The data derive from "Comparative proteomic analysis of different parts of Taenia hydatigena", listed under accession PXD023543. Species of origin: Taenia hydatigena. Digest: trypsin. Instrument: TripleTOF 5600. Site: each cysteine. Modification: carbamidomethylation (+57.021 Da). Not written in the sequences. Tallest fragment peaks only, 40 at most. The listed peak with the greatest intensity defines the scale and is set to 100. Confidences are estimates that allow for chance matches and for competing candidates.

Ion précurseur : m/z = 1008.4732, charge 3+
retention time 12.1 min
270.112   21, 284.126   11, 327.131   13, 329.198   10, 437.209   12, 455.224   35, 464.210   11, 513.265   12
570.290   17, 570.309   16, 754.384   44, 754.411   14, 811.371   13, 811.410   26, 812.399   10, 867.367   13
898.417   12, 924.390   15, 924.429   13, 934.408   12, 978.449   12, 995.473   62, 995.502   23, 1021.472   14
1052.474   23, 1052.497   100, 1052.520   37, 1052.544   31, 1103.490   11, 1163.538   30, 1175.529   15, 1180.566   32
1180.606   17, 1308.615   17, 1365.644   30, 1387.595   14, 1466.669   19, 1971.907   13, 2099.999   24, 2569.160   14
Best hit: GPDGKPGEEGPPGPDGLTGQQGPSGPSGPSGPR
Confidence: 0.99
PTMs: none
Molecular formula: C126H195N39O48
Calculated mass: 3022.4017 Da
Precursor mass error: -1.3 ppm
Share of listed intensity explained: 56%
Bonds covered: 16 of 32
Protein: Fibrillar collagen NC1 domain-containing protein (TASK_LOCUS4230, A0A0R3W2Y4)
Protein positions: 426-458
Measured neutral mass: 3022.398 Da
What each peak is:
270.112   21 = b3+, 284.126   11 = int PGE, 327.131   13 = b4+, 329.198   10 = y3+, 437.209   12 = b5-H2O+, 455.224   35 = b5+, 464.210   11 = int PPGPD, 513.265   12 = unknown
570.290   17 = y6+, 570.309   16 = unknown, 754.384   44 = y8+, 754.411   14 = unknown, 811.371   13 = unknown, 811.410   26 = y9+, 812.399   10 = unknown, 867.367   13 = unknown
898.417   12 = unknown, 924.390   15 = b10+, 924.429   13 = unknown, 934.408   12 = unknown, 978.449   12 = y11-NH3+, 995.473   62 = unknown, 995.502   23 = y11+, 1021.472   14 = b11+
1052.474   23 = unknown, 1052.497   100 = unknown, 1052.520   37 = y12+, 1052.544   31 = unknown, 1103.490   11 = unknown, 1163.538   30 = y13-NH3+, 1175.529   15 = b13+, 1180.566   32 = y13+
1180.606   17 = unknown, 1308.615   17 = y14+, 1365.644   30 = y15+, 1387.595   14 = b15+, 1466.669   19 = unknown, 1971.907   13 = b21+, 2099.999   24 = y23+, 2569.160   14 = y28+